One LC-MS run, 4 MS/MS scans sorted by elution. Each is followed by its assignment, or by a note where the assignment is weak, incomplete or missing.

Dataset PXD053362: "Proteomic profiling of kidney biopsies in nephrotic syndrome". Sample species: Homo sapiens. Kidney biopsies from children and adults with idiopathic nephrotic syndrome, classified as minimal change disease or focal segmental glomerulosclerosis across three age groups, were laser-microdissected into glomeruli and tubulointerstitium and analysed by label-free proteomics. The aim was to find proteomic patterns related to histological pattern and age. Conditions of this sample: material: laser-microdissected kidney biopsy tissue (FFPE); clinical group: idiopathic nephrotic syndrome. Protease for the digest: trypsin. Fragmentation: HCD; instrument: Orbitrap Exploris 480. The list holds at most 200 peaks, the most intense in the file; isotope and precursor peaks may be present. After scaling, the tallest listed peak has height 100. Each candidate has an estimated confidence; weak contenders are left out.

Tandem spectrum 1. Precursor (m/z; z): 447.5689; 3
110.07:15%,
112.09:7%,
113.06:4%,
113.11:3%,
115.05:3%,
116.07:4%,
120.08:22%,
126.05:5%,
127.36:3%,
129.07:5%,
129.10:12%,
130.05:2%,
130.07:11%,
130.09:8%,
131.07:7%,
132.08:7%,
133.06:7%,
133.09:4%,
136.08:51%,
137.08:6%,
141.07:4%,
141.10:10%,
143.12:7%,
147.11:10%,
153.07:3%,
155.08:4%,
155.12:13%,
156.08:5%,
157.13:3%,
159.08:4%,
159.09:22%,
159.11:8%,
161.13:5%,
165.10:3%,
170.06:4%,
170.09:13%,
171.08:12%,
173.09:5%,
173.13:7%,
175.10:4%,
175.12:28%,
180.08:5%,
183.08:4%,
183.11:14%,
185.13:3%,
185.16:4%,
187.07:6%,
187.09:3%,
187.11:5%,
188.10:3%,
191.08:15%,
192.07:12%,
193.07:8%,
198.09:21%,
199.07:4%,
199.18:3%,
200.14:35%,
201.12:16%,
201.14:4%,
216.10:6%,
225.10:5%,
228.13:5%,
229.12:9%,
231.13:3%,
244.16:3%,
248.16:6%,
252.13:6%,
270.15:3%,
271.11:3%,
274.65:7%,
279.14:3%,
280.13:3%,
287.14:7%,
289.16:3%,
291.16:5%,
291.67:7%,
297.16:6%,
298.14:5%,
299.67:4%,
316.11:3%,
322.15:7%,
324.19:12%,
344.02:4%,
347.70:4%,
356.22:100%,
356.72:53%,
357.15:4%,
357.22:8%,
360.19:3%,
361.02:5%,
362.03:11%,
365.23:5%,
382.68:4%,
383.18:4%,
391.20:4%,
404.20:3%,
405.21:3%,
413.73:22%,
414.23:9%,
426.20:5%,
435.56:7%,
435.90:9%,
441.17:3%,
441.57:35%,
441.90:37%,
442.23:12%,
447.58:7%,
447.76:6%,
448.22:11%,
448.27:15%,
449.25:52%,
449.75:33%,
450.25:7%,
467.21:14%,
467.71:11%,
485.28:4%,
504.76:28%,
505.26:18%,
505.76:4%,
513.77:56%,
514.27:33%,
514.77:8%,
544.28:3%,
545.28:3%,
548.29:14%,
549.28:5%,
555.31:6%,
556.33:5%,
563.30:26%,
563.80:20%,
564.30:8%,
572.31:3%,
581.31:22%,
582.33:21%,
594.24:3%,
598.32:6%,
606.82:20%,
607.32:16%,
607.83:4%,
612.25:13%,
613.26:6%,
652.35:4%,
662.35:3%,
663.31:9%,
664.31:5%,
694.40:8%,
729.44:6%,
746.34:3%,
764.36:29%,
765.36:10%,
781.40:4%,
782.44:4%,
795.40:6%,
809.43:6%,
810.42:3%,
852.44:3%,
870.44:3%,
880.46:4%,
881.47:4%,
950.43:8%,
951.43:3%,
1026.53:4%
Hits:
* QSVEADIN(-nh3)GLRR (confidence 70%)
Matched peaks: 356.22 [y6^2], 513.77 [y9^2], 356.72 [y6^2 13C], 449.25 [y8^2], 441.90 [precursor-H2O^3 13C], 441.57 [precursor-H2O^3], 449.75 [y8^2 13C], 514.27 [y9^2 13C], 504.76 [y9-H2O^2], 175.12 [y1], 563.30 [y10^2], 581.31 [y5-NH3], 413.73 [y7^2], 198.09 [b2-H2O], 563.80 [y10^2 13C], 606.82 [y11^2], 505.26 [y9-H2O^2 13C], 201.12 [int(VE-CO)], 607.32 [y11^2 13C], 442.23 [precursor-H2O^3 13C2], 229.12 [int(VE)], 414.23 [y7^2 13C], 159.11 [int(SV-CO)], 514.77 [y9^2 13C2], 694.40 [y6-NH3], 564.30 [y10^2 13C2], 357.22 [y6^2 13C2], 450.25 [y8^2 13C2], 112.09 [immonium R-NH3], 809.43 [y7-NH3], 216.10 [b2], 297.16 [b3-H2O], 187.07 [int(AD)], 187.11 [int(SV)], 426.20 [b4-H2O], 291.16 [y5-NH3^2], 298.14 [b3-NH3], 347.70 [y6-NH3^2], 880.46 [y8-NH3], 299.67 [y5^2], 199.07 [b2-NH3], 159.08 [int(AD-CO)], 505.76 [y9-H2O^2 13C2], 1026.53 [y9], 881.47 [y8-NH3 13C], 188.10 [a2], 405.21 [y7-NH3^2], 316.11 [int(EAD)]

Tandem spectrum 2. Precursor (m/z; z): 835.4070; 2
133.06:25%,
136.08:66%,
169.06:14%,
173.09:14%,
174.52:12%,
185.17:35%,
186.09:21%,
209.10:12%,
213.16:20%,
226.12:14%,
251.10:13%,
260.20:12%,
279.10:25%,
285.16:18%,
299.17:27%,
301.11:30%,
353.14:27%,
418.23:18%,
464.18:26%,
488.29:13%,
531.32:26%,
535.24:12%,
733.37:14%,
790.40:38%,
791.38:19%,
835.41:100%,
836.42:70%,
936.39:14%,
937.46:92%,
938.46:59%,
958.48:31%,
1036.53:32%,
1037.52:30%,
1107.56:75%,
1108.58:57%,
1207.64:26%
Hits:
* YDGQVAVFGSDLQE(me)K (confidence 80%)
* YDGQVAVFGSDLQEK(me) (confidence 10%)
The peaks do not settle the modification site.
Matched peaks for the first candidate: 835.41 [precursor^2], 937.46 [b9], 1107.56 [y10], 136.08 [immonium Y], 938.46 [b9 13C], 1108.58 [y10 13C], 790.40 [y7], 1036.53 [y9], 301.11 [int(DGQ)], 299.17 [int(QVA)], 531.32 [y4], 464.18 [b4], 279.10 [b2], 186.09 [int(GQ)], 285.16 [int(GQV)], 418.23 [y3], 733.37 [y6], 251.10 [a2]

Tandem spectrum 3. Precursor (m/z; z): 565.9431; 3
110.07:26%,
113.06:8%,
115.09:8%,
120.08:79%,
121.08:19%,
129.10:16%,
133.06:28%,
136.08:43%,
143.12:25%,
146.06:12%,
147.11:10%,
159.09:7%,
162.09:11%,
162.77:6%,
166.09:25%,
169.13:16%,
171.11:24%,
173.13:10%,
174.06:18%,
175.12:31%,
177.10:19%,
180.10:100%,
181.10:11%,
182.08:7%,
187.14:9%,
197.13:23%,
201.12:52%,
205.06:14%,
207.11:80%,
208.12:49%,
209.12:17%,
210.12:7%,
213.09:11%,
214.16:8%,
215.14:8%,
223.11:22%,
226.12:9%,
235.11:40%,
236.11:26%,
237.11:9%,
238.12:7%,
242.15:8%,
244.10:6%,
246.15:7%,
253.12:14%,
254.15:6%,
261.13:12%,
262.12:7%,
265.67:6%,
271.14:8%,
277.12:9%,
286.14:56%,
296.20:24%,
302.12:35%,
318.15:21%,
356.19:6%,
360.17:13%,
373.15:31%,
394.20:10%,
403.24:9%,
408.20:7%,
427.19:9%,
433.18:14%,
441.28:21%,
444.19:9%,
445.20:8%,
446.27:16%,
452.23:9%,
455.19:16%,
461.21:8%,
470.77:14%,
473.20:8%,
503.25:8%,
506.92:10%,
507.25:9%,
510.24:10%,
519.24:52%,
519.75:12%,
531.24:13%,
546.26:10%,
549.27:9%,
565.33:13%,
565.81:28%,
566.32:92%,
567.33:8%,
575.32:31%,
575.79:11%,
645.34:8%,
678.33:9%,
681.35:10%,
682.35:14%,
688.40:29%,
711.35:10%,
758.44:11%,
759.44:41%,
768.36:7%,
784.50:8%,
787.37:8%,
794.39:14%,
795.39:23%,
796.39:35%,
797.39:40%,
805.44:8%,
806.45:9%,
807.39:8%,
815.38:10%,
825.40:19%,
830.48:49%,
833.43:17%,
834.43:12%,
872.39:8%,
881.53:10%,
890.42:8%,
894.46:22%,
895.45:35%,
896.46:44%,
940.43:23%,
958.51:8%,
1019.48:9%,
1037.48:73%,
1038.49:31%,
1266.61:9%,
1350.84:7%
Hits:
* IM(ox)GLDLPDGGHLTHGF (confidence 99%)
Matched peaks: 120.08 [immonium F], 1037.48 [y10], 286.14 [int(GLD)], 519.24 [y10^2], 1038.49 [y10 13C], 110.07 [immonium H], 166.09 [y1], 197.13 [b2-CH4SO], 940.43 [y9], 223.11 [y2], 318.15 [b3], 825.40 [y8], 121.08 [immonium F 13C], 433.18 [int(M(ox)GLD)], 360.17 [y3], 261.13 [b2], 575.79 [y11^2], 510.24 [y10-H2O^2], 546.26 [b5], 711.35 [y6], 1019.48 [y10-H2O], 461.21 [y4], 807.39 [y8-H2O], 356.19 [y6^2], 254.15 [b3-CH4SO]

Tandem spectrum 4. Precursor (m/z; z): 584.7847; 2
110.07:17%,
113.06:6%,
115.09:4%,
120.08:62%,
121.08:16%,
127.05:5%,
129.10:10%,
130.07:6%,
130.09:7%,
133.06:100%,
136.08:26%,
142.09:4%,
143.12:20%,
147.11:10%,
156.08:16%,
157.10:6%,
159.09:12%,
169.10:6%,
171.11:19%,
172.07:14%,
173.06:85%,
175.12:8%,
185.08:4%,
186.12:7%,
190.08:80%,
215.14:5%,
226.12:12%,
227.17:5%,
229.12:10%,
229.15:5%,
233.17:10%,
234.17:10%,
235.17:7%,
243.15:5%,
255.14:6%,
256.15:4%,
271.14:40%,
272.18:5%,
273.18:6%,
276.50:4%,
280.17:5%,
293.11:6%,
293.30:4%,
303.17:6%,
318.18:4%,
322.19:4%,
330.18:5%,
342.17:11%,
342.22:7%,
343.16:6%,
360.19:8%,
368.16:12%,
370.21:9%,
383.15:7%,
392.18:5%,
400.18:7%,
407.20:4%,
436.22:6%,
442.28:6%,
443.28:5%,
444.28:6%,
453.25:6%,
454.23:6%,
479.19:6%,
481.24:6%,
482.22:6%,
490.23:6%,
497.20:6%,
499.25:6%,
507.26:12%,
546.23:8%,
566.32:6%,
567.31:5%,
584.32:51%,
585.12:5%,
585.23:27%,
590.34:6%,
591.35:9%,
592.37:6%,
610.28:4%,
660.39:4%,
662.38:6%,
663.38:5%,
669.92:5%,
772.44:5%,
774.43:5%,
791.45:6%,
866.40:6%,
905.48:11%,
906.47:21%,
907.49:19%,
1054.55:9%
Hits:
* VGNVEYFGLGN (confidence 99%)
Matched peaks: 133.06 [y1], 173.06 [y2-NH3], 190.08 [y2], 120.08 [immonium F], 271.14 [b3], 136.08 [immonium Y], 143.12 [int(GL-CO)], 171.11 [int(GL)], 121.08 [immonium F 13C], 172.07 [y2-H2O], 368.16 [int(YFG)], 507.26 [y5], 129.10 [a2], 229.12 [int(VE)], 370.21 [b4], 360.19 [y4], 400.18 [int(GNVE)], 482.22 [b5-NH3], 293.11 [int(EY)], 303.17 [y3], 497.20 [int(EYFG)], 866.40 [b8], 343.16 [y4-NH3], 481.24 [b5-H2O], 157.10 [b2], 490.23 [y5-NH3], 499.25 [b5], 243.15 [a3], 318.18 [int(FGL)]